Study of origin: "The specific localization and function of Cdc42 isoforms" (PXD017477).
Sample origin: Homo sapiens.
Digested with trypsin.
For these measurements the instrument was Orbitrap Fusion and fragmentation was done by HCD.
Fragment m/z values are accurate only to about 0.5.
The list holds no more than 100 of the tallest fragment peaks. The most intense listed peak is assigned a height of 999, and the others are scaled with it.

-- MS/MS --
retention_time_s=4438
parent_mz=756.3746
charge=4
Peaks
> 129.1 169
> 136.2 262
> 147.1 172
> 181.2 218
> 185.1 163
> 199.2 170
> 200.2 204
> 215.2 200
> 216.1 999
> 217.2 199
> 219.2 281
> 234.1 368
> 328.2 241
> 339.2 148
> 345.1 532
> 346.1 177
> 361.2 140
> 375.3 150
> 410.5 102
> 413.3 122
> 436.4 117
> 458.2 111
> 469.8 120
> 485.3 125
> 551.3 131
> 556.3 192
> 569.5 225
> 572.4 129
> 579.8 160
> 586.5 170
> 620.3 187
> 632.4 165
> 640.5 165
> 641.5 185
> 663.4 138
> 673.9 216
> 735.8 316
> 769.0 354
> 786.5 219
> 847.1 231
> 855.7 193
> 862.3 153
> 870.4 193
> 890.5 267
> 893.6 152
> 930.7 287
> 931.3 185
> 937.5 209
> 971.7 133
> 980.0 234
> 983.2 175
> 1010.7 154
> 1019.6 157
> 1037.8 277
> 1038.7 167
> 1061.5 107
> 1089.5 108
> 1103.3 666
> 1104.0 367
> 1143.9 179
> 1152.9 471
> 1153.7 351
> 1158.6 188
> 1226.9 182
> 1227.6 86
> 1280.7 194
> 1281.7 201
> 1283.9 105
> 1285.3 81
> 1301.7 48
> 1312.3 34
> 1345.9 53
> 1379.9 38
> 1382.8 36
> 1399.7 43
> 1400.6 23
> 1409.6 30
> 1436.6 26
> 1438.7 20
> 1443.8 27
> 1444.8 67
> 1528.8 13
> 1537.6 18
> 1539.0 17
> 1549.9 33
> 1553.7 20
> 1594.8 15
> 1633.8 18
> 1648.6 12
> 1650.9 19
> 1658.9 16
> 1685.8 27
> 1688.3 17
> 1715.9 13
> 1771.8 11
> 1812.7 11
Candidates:
* SQELNFVMDVNSSKYPSLLLHSQEEK	99%
Modifications: none | Formula: C132H208N34O45S | Calculated monoisotopic mass: 3021.4754 Da | Share of listed intensity explained: 40% | Bonds covered: 16 of 25 | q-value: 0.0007 | Source protein: Ankyrin repeat and KH domain-containing protein 1 (ANKHD1, Q8IWZ3) | Order not fixed by the main ion series: S1-Q2, N11-S12, P16-L19, L20-H21, S22-E25
Fragment ions:
mz,ion
129.1,y1-H2O
136.2,imm Y
147.1,y1
216.1,b2
328.2,b3-NH3
345.1,b3
458.2,b4
572.4,b5
620.3,y5
735.8,y19³⁺
769.0,y20³⁺
786.5,y13²⁺
870.4,y7
893.6,y23³⁺
930.7,y16²⁺
980.0,y17²⁺
1037.8,y18²⁺
1103.3,y19²⁺
1152.9,y20²⁺
1280.7,y11
1438.7,b25²⁺
1443.8,y12
1658.9,y14